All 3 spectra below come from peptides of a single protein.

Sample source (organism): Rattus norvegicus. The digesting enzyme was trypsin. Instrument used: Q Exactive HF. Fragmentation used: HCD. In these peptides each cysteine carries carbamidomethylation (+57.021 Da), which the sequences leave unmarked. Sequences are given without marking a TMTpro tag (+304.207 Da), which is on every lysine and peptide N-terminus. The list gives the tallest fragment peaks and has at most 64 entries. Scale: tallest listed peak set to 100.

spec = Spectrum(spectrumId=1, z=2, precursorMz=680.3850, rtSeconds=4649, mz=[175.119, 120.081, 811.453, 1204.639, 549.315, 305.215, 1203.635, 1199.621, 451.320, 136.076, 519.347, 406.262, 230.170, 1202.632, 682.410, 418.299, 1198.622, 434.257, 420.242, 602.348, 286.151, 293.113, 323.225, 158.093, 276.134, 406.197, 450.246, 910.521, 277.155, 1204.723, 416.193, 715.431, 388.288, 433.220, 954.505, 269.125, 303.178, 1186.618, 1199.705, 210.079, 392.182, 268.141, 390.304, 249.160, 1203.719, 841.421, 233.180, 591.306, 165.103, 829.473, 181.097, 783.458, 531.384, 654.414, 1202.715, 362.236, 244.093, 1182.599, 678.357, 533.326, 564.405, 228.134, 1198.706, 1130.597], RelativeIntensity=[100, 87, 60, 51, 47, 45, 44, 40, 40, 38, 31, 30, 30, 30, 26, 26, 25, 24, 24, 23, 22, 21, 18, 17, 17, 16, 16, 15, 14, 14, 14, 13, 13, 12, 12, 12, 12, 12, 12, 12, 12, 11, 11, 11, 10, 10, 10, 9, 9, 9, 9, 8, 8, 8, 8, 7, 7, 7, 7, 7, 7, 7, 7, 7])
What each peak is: y1 at 175.119, y2 at 303.178, y3 at 450.246, y4 at 549.315, y5 at 678.357, y6 at 841.421, y7 at 954.505, b1 at 406.262, b2 at 519.347, b3 at 682.410, b4 at 811.453, b5 at 910.521, y1-NH3 at 158.093, y2-NH3 at 286.151, y3-NH3 at 433.220, a3 at 654.414, a4 at 783.458, int LY-CO at 249.160, int FQ at 276.134, int LY at 277.155, int YE at 293.113, int YEV at 392.182, int LYE at 406.197, imm(F) at 120.081, imm(Y) at 136.076, tag ion at 305.215
Peptide matches:
1. TLYEVFQR, secure

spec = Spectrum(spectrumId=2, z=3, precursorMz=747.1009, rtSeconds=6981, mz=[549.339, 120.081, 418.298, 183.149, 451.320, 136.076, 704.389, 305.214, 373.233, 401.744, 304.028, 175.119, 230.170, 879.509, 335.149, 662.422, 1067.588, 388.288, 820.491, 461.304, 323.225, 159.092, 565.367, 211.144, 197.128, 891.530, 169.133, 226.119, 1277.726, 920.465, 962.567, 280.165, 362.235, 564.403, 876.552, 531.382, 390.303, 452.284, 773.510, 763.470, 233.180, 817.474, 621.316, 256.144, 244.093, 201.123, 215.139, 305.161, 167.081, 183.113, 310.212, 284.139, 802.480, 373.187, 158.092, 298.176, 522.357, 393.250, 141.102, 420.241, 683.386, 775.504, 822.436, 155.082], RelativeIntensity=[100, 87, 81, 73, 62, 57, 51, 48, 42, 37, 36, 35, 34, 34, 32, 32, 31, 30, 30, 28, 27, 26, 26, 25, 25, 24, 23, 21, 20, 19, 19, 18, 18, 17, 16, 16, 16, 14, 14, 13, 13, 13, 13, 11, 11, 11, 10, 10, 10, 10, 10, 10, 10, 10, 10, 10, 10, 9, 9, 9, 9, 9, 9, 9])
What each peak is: y1 at 175.119, y5 at 683.386, y7 at 879.509, y9 at 1067.588, y11 at 1277.726, b1 at 418.298, b2 at 549.339, b3 at 662.422, b4 at 763.470, b5 at 820.491, b6 at 891.530, b7 at 962.567, y1-NH3 at 158.092, y2-NH3 at 305.161, b5-H2O at 802.480, a1 at 390.303, int PIS-H2O at 280.165, int PIS at 298.176, int PVL at 310.212, imm(F) at 120.081, tag ion at 305.214
Peptide matches:
1. LMITGAAPISTPVLTFFR, secure

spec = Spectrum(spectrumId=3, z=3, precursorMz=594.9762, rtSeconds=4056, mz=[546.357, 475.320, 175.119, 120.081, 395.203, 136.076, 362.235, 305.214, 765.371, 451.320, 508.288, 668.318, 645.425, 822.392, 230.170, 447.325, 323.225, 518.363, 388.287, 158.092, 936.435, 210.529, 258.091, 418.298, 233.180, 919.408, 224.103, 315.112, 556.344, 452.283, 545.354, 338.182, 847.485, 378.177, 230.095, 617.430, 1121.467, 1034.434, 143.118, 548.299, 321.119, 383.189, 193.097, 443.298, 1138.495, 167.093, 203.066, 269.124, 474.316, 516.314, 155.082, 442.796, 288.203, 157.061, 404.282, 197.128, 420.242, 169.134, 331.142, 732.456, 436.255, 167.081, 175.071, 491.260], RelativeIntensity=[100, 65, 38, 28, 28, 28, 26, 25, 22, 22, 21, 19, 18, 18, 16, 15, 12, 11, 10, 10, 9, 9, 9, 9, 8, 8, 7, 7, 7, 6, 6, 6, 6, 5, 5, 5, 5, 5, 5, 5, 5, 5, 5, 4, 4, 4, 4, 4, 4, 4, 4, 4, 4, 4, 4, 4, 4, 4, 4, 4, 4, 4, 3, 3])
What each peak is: y1 at 175.119, y2 at 338.182, y3 at 395.203, y4 at 508.288, y5 at 668.318, y6 at 765.371, y6++ at 383.189, y7 at 822.392, y8 at 936.435, y10 at 1138.495, b1 at 362.235, b2 at 475.320, b3 at 546.357, b4 at 645.425, b5 at 732.456, b6 at 847.485, y1-NH3 at 158.092, y3-NH3 at 378.177, y4-NH3 at 491.260, y8-NH3 at 919.408, y9-NH3 at 1034.434, y10-NH3 at 1121.467, a2 at 447.325, a3 at 518.363, a4 at 617.430, int GP at 155.082, int SD-CO at 175.071, int SD at 203.066, int PC-CO at 230.095, int PC at 258.091, int NGP at 269.124, int GPC at 315.112, int CLG at 331.142, imm(Y) at 136.076, tag ion at 305.214
Peptide matches:
1. GLAVSDNGPCLGYR, secure

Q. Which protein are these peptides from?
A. Long-chain-fatty-acid--CoA ligase 5 (Acsl5, O88813).

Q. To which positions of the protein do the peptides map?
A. TLYEVFQR (76-83), GLAVSDNGPCLGYR (84-97), LMITGAAPISTPVLTFFR (415-432).

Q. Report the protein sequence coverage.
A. 6% (40 of 683 residues).